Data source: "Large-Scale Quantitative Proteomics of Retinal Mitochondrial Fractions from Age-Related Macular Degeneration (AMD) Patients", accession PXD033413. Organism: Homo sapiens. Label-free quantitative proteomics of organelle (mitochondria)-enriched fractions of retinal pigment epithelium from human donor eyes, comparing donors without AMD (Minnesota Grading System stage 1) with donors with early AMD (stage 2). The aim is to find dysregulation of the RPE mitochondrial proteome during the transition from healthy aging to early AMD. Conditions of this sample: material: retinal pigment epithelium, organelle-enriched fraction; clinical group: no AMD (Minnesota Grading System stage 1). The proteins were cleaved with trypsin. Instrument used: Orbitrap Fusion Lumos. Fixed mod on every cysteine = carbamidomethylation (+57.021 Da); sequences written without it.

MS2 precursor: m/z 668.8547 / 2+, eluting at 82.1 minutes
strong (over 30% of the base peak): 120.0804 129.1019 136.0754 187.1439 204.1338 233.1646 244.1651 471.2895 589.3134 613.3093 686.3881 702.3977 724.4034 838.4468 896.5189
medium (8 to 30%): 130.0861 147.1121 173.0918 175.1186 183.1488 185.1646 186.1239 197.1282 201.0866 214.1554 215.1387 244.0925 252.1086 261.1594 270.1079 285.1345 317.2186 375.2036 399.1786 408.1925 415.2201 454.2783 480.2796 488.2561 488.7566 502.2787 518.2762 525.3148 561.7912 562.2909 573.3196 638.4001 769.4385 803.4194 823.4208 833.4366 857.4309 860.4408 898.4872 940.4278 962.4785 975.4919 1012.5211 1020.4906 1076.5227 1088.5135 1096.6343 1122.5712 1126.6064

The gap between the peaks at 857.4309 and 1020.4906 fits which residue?
The peaks are 163.0597 apart, matching tyrosine (Y) with residue mass 163.0633.

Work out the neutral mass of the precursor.
From (m/z − 1.00728) × 2 we get 1335.695 Da.

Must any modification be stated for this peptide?
Nope.

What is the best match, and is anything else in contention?
TLFHNPFYIGK (confident, 99%)

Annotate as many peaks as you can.
ion	m/z
y1+	147.1121
y2+	204.1338
y3+	317.2186
y4+	480.2796
y6+	724.4034
y7+	838.4468
y8++	488.2561
y9+	1122.5712
y9++	561.7912
b2+	215.1387
b5+	613.3093
b7+	857.4309
b8+	1020.4906
y1-H2O+	129.1019
y1-NH3+	130.0861
y2-H2O+	186.1239
b2-H2O+	197.1282
a2+	187.1439
int. FHN	399.1786
int. PFY	408.1925
imm F	120.0804
imm Y	136.0754
y8++ 13C	488.7566
y9++ 13C	562.2909
Another precursor seems to contribute: FLNEMIAPVM(+15.99)R (2+, m/z 668.84): y1+ 175.1186, b2+ 261.1594, b3+ 375.2036, y4+ 518.2762, y5+ 589.3134, y6+ 702.3977, y7+ 833.4366, y8+ 962.4785, y9+ 1076.5227